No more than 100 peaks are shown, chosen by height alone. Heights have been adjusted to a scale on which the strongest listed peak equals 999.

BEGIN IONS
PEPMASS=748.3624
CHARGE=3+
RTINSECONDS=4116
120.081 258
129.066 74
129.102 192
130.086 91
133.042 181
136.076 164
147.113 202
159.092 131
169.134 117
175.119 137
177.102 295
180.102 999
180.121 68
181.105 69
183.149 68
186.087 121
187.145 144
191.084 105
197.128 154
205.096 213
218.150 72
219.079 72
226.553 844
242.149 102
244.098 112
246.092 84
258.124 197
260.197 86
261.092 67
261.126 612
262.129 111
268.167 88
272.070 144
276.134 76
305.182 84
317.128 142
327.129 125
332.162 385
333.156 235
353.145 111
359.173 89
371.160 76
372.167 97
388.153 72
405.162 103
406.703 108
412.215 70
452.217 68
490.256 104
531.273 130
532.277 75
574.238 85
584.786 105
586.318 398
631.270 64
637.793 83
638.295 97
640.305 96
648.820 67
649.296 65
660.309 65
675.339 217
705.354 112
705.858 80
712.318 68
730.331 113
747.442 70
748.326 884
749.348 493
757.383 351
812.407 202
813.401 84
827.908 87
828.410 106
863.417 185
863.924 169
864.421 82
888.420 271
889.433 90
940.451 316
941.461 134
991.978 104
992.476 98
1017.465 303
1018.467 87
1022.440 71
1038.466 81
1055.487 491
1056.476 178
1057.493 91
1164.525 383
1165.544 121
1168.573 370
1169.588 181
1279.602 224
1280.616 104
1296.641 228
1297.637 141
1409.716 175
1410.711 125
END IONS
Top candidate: IM[+15.9949]AWANMLQIDGAHNANASAK, 0.99
Modified residues: oxidation on M2
Calculated monoisotopic mass: 2242.0623 Da
Error: +1.4 ppm
Bond coverage: 15 of 20
Source protein: Cobalamin binding protein (Ferpe_1994, H9UEU9)
Assignments:
y1+	147.113
y2+	218.150
y3+	305.182
y5+	490.256
y7+	675.339
y8+	812.407
y8++	406.703
y10+	940.451
y11+	1055.487
y12+	1168.573
y12++	584.786
y13+	1296.641
y13++	648.820
y14+	1409.716
y14++	705.354
y16++	827.908
y17++	863.417
y19++	991.978
b2+	261.126
b3+	332.162
y1-H2O+	129.102
y1-NH3+	130.086
y4-NH3++	180.102
y11-NH3+	1038.466
y13-NH3+	1279.602
y13-NH3++	640.305
y20-H2O++	1056.476
b2-CH4SO+	197.128
b3-CH4SO+	268.167
b9-H2O+	1057.493
internal GA	129.066
internal AN	186.087
internal M[+15.9949]A-CO	191.084
internal M[+15.9949]A	219.079
internal LQ	242.149
internal NM	246.092
internal AW	258.124
internal ANM	317.128
internal NML	359.173
internal WAN	372.167
internal M[+15.9949]AW	405.162
W immonium	159.092
b2+ isotope	262.129
y14++ isotope	705.858
y16++ isotope	828.410
y17++ isotope	863.924
y17++ 2nd isotope	864.421
y10+ isotope	941.461
y19++ isotope	992.476
y13-NH3+ isotope	1280.616
y13+ isotope	1297.637
y14+ isotope	1410.711

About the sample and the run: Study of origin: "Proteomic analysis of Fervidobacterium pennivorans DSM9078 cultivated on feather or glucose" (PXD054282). Species sampled: Fervidobacterium pennivorans DSM 9078. The protein sample was treated with trypsin for digestion. The experiment used Orbitrap Exploris 480 as its mass spectrometer.